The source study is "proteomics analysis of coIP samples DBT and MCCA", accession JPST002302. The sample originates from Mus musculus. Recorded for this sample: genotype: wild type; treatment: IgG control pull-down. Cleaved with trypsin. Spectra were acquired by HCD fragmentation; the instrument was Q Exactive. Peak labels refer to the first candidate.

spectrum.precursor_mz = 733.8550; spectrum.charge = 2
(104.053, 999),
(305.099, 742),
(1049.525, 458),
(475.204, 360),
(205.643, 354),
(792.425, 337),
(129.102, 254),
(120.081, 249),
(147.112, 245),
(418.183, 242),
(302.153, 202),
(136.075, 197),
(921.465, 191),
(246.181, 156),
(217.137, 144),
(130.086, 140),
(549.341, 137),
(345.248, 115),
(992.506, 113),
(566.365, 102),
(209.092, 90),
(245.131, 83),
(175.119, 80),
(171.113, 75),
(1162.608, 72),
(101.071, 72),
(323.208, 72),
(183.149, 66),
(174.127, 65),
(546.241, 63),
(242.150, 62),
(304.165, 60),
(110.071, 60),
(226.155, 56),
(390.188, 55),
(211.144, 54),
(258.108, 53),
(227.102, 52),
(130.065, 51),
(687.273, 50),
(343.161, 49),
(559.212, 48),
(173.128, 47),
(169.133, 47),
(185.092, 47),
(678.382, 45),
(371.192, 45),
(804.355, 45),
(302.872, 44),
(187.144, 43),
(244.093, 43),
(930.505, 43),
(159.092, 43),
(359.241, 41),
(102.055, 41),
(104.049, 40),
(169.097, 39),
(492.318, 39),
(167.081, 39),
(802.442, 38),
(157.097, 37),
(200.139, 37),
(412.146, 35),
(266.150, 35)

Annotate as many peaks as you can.
104.05 [imm. M], 305.10 [b2], 1049.53 [y11], 475.20 [b4], 792.43 [y8], 129.10 [y1-18], 120.08 [imm. F], 147.11 [y1], 418.18 [b3], 302.15 [int(MLG)], 921.47 [y9], 246.18 [y2], 217.14 [int(ML-28)], 130.09 [y1-17], 549.34 [y5], 345.25 [y3], 992.51 [y10], 245.13 [int(ML)], 171.11 [int(LG)], 1162.61 [y12], 546.24 [b5], 242.15 [int(LGA)], 304.17 [int(GFV)], 390.19 [a3], 258.11 [int(GAE)], 678.38 [y6], 371.19 [int(LGAE)], 244.09 [int(EGG)], 102.06 [imm. E], 492.32 [y4]

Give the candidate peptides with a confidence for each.
[Acetyl]-MMLGAEGGEGFVVK [0.99]

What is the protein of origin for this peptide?
Heterogeneous nuclear ribonucleoprotein H (Hnrnph1, O35737), residues 1 to 14.

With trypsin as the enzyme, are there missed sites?
None were missed.

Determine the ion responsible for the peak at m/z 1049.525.
m/z 1049.525 is due to y11, that is, the last 11 residues (GAEGGEGFVVK), charge 1+.